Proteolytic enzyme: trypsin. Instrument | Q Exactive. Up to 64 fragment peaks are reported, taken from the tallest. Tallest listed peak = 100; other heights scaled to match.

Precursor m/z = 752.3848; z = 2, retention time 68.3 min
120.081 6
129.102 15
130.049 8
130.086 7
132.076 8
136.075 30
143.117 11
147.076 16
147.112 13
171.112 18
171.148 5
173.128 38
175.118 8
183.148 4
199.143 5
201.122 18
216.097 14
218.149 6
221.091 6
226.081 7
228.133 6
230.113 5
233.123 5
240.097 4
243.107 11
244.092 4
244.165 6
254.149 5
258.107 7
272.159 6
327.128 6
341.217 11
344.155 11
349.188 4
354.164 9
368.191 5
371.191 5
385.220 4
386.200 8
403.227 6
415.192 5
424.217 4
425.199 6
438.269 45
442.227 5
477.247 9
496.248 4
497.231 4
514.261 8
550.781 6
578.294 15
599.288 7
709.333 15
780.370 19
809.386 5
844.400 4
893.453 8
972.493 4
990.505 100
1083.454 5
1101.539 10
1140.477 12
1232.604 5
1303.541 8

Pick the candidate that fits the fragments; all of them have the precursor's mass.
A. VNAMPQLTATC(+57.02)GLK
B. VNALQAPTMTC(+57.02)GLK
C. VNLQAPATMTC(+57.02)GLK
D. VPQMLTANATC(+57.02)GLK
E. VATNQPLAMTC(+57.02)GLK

Answer: E
Compare the matched b and y ions: 3 for A, 4 for B, 4 for C, 3 for D and 12 for E.

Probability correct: 0.99
Fragment matches:
mz,ion
990.505,y9
780.370,y7
171.112,b2
129.102,y1-H2O
709.333,y6
578.294,y5
216.097,internal TN
147.112,y1
243.107,internal NQ
143.117,a2
344.155,internal TNQ
1101.539,y10-NH3
477.247,y4
893.453,y8
386.200,b4
514.261,b5
130.086,y1-NH3
272.159,b3
550.781,y10-H2O++
244.165,a3
415.192,internal ATNQ
368.191,b4-H2O
254.149,b3-H2O
1232.604,y11
496.248,b5-H2O
497.231,b5-NH3
972.493,y9-H2O